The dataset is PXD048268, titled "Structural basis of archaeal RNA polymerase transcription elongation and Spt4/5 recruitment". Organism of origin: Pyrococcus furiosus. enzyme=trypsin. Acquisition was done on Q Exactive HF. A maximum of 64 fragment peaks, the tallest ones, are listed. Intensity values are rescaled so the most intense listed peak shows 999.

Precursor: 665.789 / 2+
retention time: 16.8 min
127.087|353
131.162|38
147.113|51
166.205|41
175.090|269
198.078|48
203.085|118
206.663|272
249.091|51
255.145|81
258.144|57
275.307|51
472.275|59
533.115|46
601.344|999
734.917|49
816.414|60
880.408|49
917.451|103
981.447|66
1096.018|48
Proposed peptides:
  AMM(ox)TSQEM(ox)LEK (probable)
Modified residues: oxidation on M3 and oxidation on M8 | Theoretical neutral mass: 1329.5615 Da | Explained intensity: 29% | Bond coverage: 4 of 10 | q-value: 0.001 | Organism: Pyrococcus furiosus
Fragment matches:
y1 147.113
y7 880.408
y8 981.447
b2 203.085
y2-18 258.144
y4-64 472.275
y7-64 816.414
y8-64 917.451
a2 175.090